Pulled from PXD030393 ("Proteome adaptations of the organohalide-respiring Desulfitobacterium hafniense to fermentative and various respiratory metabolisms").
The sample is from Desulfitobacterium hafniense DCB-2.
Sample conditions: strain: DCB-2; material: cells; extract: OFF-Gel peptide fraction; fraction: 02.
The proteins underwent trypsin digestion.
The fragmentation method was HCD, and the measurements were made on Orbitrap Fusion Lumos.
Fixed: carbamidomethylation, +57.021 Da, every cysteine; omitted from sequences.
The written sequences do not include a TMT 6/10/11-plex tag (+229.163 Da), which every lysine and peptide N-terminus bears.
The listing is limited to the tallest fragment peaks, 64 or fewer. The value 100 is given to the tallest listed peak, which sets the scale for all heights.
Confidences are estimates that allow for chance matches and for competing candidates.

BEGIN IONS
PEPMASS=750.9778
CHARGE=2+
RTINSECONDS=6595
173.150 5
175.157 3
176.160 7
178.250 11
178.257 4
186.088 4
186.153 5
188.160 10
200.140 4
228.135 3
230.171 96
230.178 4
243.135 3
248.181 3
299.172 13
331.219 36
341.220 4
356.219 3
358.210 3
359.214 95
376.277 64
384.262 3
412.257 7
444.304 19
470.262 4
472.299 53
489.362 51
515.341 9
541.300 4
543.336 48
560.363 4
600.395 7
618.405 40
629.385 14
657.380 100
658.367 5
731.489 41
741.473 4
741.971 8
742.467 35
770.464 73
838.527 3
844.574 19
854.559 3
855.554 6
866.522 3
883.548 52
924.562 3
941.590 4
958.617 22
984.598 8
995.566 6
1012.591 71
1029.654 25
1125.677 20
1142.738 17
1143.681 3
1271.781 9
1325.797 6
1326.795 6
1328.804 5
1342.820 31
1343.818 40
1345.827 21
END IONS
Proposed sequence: ELANLLEIK, high, 99%
Precursor error: +5.4 ppm
Bond coverage: 8 of 8
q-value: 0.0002
Protein: ATPase (Dhaf_4874, B8G0D2)
Location: 356-364
Order not shown by the fragments: none
Marked peaks:
mz,ion
376.277,y1
489.362,y2
618.405,y3
731.489,y4
844.574,y5
958.617,y6
1029.654,y7
1142.738,y8
359.214,b1
472.299,b2
543.336,b3
657.380,b4
770.464,b5
883.548,b6
1012.591,b7
1125.677,b8
600.395,y3-18
941.590,y6-17
866.522,b6-17
995.566,b7-17
331.219,a1
444.304,a2
515.341,a3
629.385,a4
855.554,a6
984.598,a7
741.971,parent-18(2+)
742.467,parent-17(2+)
186.088,int. AN
200.140,int. NL-28
228.135,int. NL
243.135,int. LE
299.172,int. LAN
341.220,int. NLL
356.219,int. LLE
412.257,int. LANL
470.262,int. NLLE
230.171,whole tag